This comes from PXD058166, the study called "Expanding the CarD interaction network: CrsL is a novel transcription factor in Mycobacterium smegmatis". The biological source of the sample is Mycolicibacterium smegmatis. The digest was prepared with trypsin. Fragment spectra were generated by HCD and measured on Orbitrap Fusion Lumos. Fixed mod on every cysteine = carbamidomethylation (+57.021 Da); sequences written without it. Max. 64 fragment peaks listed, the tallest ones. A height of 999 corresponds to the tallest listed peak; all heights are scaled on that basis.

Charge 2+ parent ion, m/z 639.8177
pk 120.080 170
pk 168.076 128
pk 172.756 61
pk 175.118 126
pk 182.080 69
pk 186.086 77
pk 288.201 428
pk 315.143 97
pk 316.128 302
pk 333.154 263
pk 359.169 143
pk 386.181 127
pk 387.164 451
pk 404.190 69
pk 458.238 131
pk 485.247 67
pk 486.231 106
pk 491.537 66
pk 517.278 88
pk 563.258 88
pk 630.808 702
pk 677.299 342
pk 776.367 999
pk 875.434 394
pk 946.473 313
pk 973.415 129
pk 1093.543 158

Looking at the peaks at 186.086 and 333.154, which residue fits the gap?
Gap of 147.068 observed, consistent with residue mass 147.068 for phenylalanine (F).

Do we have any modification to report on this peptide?
Modifications to report: none.

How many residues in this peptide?
11 amino acid residues.

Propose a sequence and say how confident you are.
QGFAVVNCDLR
Confidence: 99%

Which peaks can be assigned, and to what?
y1 (175.118), y2 (288.201), y4 (563.258), y5 (677.299), y6 (776.367), y7 (875.434), y8 (946.473), y9 (1093.543), b2 (186.086), b3 (333.154), b4 (404.190), b2-H2O (168.076), b3-H2O (315.143), b3-NH3 (316.128), b4-H2O (386.181), b4-NH3 (387.164), b5-H2O (485.247), b5-NH3 (486.231), b9-H2O (973.415), p-H2O^2+ (630.808), immonium F (120.080)

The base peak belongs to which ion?
What appears at m/z 776.367 is y6, namely the last 6 residues (VNCDLR), charge 1+.

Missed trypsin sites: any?
It has none.

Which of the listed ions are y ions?
y1, y2, y4, y5, y6, y7, y8 and y9.

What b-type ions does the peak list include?
b2, b3 and b4.